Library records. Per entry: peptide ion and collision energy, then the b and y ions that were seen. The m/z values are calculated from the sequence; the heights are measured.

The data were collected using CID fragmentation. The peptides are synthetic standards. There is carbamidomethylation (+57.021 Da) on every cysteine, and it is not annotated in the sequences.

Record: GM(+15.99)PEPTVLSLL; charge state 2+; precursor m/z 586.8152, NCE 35
• 205.064 <0.052> <b2>
• 245.186 <0.106> <y2>
• 302.117 <0.001> <b3>
• 332.218 <0.170> <y3>
• 431.159 <0.278> <b4>
• 445.302 <0.804> <y4>
• 528.212 <0.018> <b5>
• 544.370 <0.059> <y5>
• 629.260 <0.043> <b6>
• 645.418 <0.017> <y6>
• 728.328 <1.000> <b7>
• 742.471 <0.418> <y7>
• 841.412 <0.400> <b8>
• 871.513 <0.002> <y8>
• 928.444 <0.098> <b9>
• 968.566 <0.063> <y9>
• 1041.529 <0.060> <b10>
• 1115.602 <0.001> <y10>

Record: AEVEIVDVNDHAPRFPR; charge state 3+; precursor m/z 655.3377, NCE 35
• 201.087 <0.068> <b2>
• 210.124 <0.001> <y3^2+>
• 272.172 <0.013> <y2>
• 300.155 <0.056> <b3>
• 336.701 <0.014> <y5^2+>
• 372.219 <0.033> <y6^2+>
• 419.240 <0.007> <y3>
• 429.198 <0.108> <b4>
• 440.749 <0.117> <y7^2+>
• 498.262 <0.022> <y8^2+>
• 542.282 <0.097> <b5>
• 555.284 <0.178> <y9^2+>
• 575.341 <0.006> <y4>
• 604.818 <0.283> <y10^2+>
• 611.291 <0.016> <b11^2+>
• 641.350 <0.060> <b6>
• 646.810 <0.086> <b12^2+>
• 662.331 <0.093> <y11^2+>
• 672.394 <0.009> <y5>
• 695.336 <0.004> <b13^2+>
• 711.865 <1.000> <y12^2+>
• 743.431 <0.011> <y6>
• 756.377 <0.031> <b7>
• 768.408 <0.590> <y13^2+>
• 773.386 <0.010> <b14^2+>
• 832.929 <0.688> <y14^2+>
• 855.446 <0.011> <b8>
• 880.490 <0.042> <y7>
• 882.463 <0.510> <y15^2+>
• 895.447 <0.006> <b16^2+>
• 946.984 <0.014> <y16^2+>
• 969.489 <0.001> <b9>
• 995.517 <0.002> <y8>
• 1084.516 <0.004> <b10>
• 1109.560 <0.001> <y9>
• 1221.575 <0.007> <b11>
• 1292.612 <0.003> <b12>

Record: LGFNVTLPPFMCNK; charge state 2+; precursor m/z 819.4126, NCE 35
• 261.156 <0.008> <y2>
• 318.181 <0.005> <b3>
• 421.186 <0.012> <y3>
• 432.224 <0.014> <b4>
• 447.204 <0.011> <y7^2+>
• 531.293 <0.050> <b5>
• 552.227 <0.027> <y4>
• 554.270 <0.008> <y9^2+>
• 603.804 <0.008> <y10^2+>
• 632.340 <0.049> <b6>
• 699.295 <0.016> <y5>
• 734.360 <0.021> <y12^2+>
• 745.424 <0.359> <b7>
• 762.871 <0.031> <y13^2+>
• 796.348 <0.035> <y6>
• 842.477 <0.006> <b8>
• 893.401 <1.000> <y7>
• 939.530 <0.010> <b9>
• 1006.485 <0.103> <y8>
• 1086.598 <0.025> <b10>
• 1107.533 <0.190> <y9>
• 1206.601 <0.033> <y10>
• 1217.639 <0.015> <b11>
• 1320.644 <0.010> <y11>
• 1377.669 <0.015> <b12>
• 1467.712 <0.001> <y12>
• 1491.712 <0.016> <b13>
• 1524.734 <0.002> <y13>

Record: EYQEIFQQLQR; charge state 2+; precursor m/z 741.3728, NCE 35
• 293.113 <0.015> <b2>
• 303.178 <0.161> <y2>
• 410.227 <0.009> <y6^2+>
• 416.262 <0.175> <y3>
• 421.172 <0.039> <b3>
• 531.291 <0.022> <y8^2+>
• 544.320 <0.358> <y4>
• 550.214 <0.144> <b4>
• 595.320 <0.206> <y9^2+>
• 663.298 <0.322> <b5>
• 672.379 <0.480> <y5>
• 676.852 <0.082> <y10^2+>
• 810.367 <0.193> <b6>
• 819.447 <1.000> <y6>
• 932.531 <0.266> <y7>
• 938.425 <0.160> <b7>
• 1061.574 <0.160> <y8>
• 1066.484 <0.129> <b8>
• 1179.568 <0.220> <b9>
• 1189.632 <0.043> <y9>
• 1307.627 <0.200> <b10>
• 1352.696 <0.007> <y10>

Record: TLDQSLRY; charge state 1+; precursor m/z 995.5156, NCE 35
• 330.166 <0.005> <b3>
• 338.182 <0.008> <y2>
• 451.266 <0.031> <y3>
• 458.225 <0.010> <b4>
• 538.298 <0.027> <y4>
• 545.257 <0.015> <b5>
• 658.341 <0.017> <b6>
• 666.357 <1.000> <y5>
• 781.384 <0.055> <y6>
• 814.442 <0.166> <b7>
• 894.468 <0.014> <y7>

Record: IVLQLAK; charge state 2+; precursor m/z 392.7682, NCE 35
• 147.113 <0.051> <y1>
• 213.160 <0.327> <b2>
• 218.150 <0.024> <y2>
• 230.150 <0.007> <y4^2+>
• 326.244 <0.041> <b3>
• 331.234 <0.077> <y3>
• 336.226 <0.035> <y6^2+>
• 454.302 <0.077> <b4>
• 459.293 <0.101> <y4>
• 567.386 <0.026> <b5>
• 572.377 <1.000> <y5>
• 638.424 <0.076> <b6>
• 671.445 <0.089> <y6>

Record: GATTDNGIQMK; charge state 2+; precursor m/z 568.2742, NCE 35
• 230.114 <0.080> <b3>
• 278.153 <0.195> <y2>
• 331.161 <0.047> <b4>
• 403.197 <0.008> <y7^2+>
• 406.212 <0.396> <y3>
• 446.188 <0.189> <b5>
• 453.721 <0.033> <y8^2+>
• 504.245 <1.000> <y9^2+>
• 519.296 <0.078> <y4>
• 539.763 <0.079> <y10^2+>
• 576.317 <0.161> <y5>
• 617.253 <0.021> <b7>
• 690.360 <0.292> <y6>
• 730.337 <0.120> <b8>
• 805.387 <0.335> <y7>
• 858.395 <0.167> <b9>
• 906.435 <0.323> <y8>
• 989.436 <0.146> <b10>
• 1007.483 <0.062> <y9>

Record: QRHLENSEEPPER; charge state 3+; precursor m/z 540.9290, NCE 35
• 175.119 <0.044> <y1>
• 201.111 <0.020> <y3^2+>
• 249.637 <0.114> <y4^2+>
• 268.159 <0.029> <b4^2+>
• 285.167 <0.034> <b2>
• 304.162 <0.011> <y2>
• 314.158 <0.019> <y5^2+>
• 332.680 <0.077> <b5^2+>
• 378.680 <0.002> <y6^2+>
• 389.701 <0.040> <b6^2+>
• 401.214 <0.065> <y3>
• 422.196 <0.064> <y7^2+>
• 422.226 <0.064> <b3>
• 433.217 <0.071> <b7^2+>
• 479.217 <0.033> <y8^2+>
• 497.739 <0.132> <b8^2+>
• 498.267 <0.612> <y4>
• 535.310 <1.000> <b4>
• 562.260 <0.302> <b9^2+>
• 600.281 <0.024> <y10^2+>
• 610.786 <0.023> <b10^2+>
• 627.310 <0.188> <y5>
• 659.313 <0.042> <b11^2+>
• 664.353 <0.052> <b5>
• 668.810 <0.021> <y11^2+>
• 723.834 <0.033> <b12^2+>
• 746.861 <0.008> <y12^2+>
• 756.352 <0.100> <y6>
• 778.395 <0.021> <b6>
• 843.384 <0.039> <y7>
• 865.427 <0.011> <b7>
• 957.427 <0.053> <y8>
• 994.470 <0.003> <b8>
• 1086.470 <0.009> <y9>
• 1123.513 <0.023> <b9>

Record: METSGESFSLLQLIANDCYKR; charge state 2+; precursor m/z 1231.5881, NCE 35
• 362.138 <0.005> <b3>
• 449.170 <0.006> <b4>
• 466.277 <0.022> <y3>
• 506.192 <0.005> <b5>
• 626.308 <0.309> <y4>
• 635.234 <0.027> <b6>
• 697.366 <0.010> <y11^2+>
• 722.266 <0.022> <b7>
• 741.335 <0.104> <y5>
• 797.424 <0.025> <y13^2+>
• 855.378 <0.267> <y6>
• 869.335 <0.031> <b8>
• 870.959 <0.035> <y14^2+>
• 914.475 <0.134> <y15^2+>
• 926.415 <1.000> <y7>
• 956.367 <0.027> <b9>
• 978.996 <0.034> <y16^2+>
• 1007.507 <0.096> <y17^2+>
• 1039.499 <0.605> <y8>
• 1051.023 <0.085> <y18^2+>
• 1069.451 <0.036> <b10>
• 1101.547 <0.212> <y19^2+>
• 1144.532 <0.016> <b20^2+>
• 1152.583 <0.514> <y9>
• 1166.068 <0.049> <y20^2+>
• 1182.535 <0.082> <b11>
• 1280.642 <0.445> <y10>
• 1310.593 <0.051> <b12>
• 1393.726 <0.460> <y11>
• 1423.677 <0.115> <b13>
• 1506.810 <0.179> <y12>
• 1536.761 <0.066> <b14>
• 1593.842 <0.310> <y13>
• 1607.799 <0.026> <b15>
• 1721.841 <0.014> <b16>
• 1740.910 <0.096> <y14>
• 1827.942 <0.106> <y15>
• 1836.868 <0.032> <b17>
• 1956.985 <0.008> <y16>
• 1996.899 <0.007> <b18>

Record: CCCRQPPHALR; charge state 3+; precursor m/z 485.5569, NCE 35
• 144.605 <0.002> <y2^2+>
• 175.119 <0.052> <y1>
• 180.124 <0.005> <y3^2+>
• 248.653 <0.076> <y4^2+>
• 288.203 <0.041> <y2>
• 297.180 <0.067> <y5^2+>
• 319.104 <0.048> <b4^2+>
• 321.069 <0.047> <b2>
• 345.706 <0.271> <y6^2+>
• 359.240 <0.178> <y3>
• 383.133 <0.228> <b5^2+>
• 409.735 <0.035> <y7^2+>
• 431.659 <0.161> <b6^2+>
• 480.186 <1.000> <b7^2+>
• 481.099 <0.014> <b3>
• 496.299 <0.176> <y4>
• 548.715 <0.099> <b8^2+>
• 567.801 <0.253> <y9^2+>
• 584.234 <0.064> <b9^2+>
• 593.352 <0.445> <y5>
• 637.200 <0.059> <b4>
• 640.776 <0.051> <b10^2+>
• 647.816 <0.125> <y10^2+>
• 690.405 <0.200> <y6>
• 765.259 <0.233> <b5>
• 818.463 <0.015> <y7>
• 862.312 <0.008> <b6>
• 959.364 <0.001> <b7>

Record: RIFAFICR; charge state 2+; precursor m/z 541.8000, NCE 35
• 175.119 <0.324> <y1>
• 270.192 <0.117> <b2>
• 298.155 <0.080> <y4^2+>
• 318.187 <0.430> <b5^2+>
• 335.150 <0.068> <y2>
• 374.729 <0.028> <b6^2+>
• 407.207 <0.072> <y6^2+>
• 417.261 <0.131> <b3>
• 448.234 <0.108> <y3>
• 463.749 <0.238> <y7^2+>
• 488.298 <0.294> <b4>
• 595.302 <0.212> <y4>
• 635.366 <0.540> <b5>
• 666.339 <0.287> <y5>
• 748.450 <1.000> <b6>
• 813.408 <0.705> <y6>
• 908.481 <0.507> <b7>
• 926.492 <0.984> <y7>

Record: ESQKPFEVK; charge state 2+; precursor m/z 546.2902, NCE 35
• 217.082 <0.021> <b2>
• 237.121 <0.004> <b4^2+>
• 246.181 <0.664> <y2>
• 261.650 <0.010> <y4^2+>
• 310.176 <0.022> <y5^2+>
• 345.140 <0.028> <b3>
• 359.182 <0.005> <b6^2+>
• 374.224 <0.061> <y6^2+>
• 375.224 <0.057> <y3>
• 423.703 <0.025> <b7^2+>
• 438.253 <0.143> <y7^2+>
• 473.235 <0.087> <b4>
• 473.237 <0.087> <b8^2+>
• 481.769 <0.471> <y8^2+>
• 522.292 <0.054> <y4>
• 570.288 <0.006> <b5>
• 619.345 <1.000> <y5>
• 717.357 <0.037> <b6>
• 747.440 <0.212> <y6>
• 846.399 <0.627> <b7>
• 875.499 <0.056> <y7>
• 945.468 <0.207> <b8>
• 962.531 <0.023> <y8>

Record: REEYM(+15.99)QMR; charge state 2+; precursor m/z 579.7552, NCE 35
• 175.119 <0.301> <y1>
• 286.151 <0.222> <b2>
• 306.159 <0.140> <y2>
• 363.150 <0.189> <b5^2+>
• 372.662 <0.076> <y5^2+>
• 415.194 <1.000> <b3>
• 427.179 <0.148> <b6^2+>
• 434.218 <0.085> <y3>
• 437.183 <0.061> <y6^2+>
• 492.699 <0.390> <b7^2+>
• 501.705 <0.330> <y7^2+>
• 725.292 <0.295> <b5>
• 744.317 <0.688> <y5>
• 853.351 <0.347> <b6>
• 873.359 <0.214> <y6>
• 984.391 <0.935> <b7>
• 1002.402 <0.364> <y7>